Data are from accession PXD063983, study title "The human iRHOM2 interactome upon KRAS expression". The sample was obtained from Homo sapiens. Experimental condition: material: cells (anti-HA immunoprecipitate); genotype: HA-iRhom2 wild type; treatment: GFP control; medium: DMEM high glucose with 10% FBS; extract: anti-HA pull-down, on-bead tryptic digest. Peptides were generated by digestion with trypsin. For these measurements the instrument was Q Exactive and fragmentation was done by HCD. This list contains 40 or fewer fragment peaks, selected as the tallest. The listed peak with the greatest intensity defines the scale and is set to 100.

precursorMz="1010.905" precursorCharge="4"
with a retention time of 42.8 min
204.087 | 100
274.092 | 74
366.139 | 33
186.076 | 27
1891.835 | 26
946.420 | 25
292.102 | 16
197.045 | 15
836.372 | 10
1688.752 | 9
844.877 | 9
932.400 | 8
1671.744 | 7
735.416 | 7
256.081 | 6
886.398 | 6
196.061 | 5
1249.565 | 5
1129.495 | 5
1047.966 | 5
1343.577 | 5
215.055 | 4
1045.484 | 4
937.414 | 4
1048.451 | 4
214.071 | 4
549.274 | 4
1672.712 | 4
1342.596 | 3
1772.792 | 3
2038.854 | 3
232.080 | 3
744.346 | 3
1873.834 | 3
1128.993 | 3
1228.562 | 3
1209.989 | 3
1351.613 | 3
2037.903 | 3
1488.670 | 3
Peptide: SN[Glycan:HexNAc4Hex5Fuc1NeuAc2]HTGFLHMDC[Carbamidomethyl]EIK with an M+1 precursor [fairly confident]
Modified residues: an N-glycan of composition HexNAc4Hex5Fuc1NeuAc2 on N2 and carbamidomethylation on C11 | Molecular formula: C161H255N27O88S2 | Calculated monoisotopic mass: 4038.5750 Da | Matched intensity: 77% | Cleavages seen: 5 of 13 | Source protein: Inactive rhomboid protein 2 (RHBDF2, Q6PJF5) | Residues: 583-596 | Precursor neutral mass: 4039.591 Da (M+1 peak)
Fragment assignments: y4 at 549.274, y7 at 932.400, y8 at 1045.484, y10 at 1249.565, y12(2+) at 744.346, ox HexNAc-H2O at 186.076, ox HexNAc at 204.087, ox NeuAc-H2O at 274.092, ox NeuAc at 292.102, ox HexHexNAc at 366.139, Y0(2+) at 844.877, Y1(2+) at 946.420, Y2(2+) at 1047.966, Y3(2+) at 1128.993, Y0 at 1688.752, Y1 at 1891.835, Y1+Fuc at 2037.903, Y3(2+) isotope at 1129.495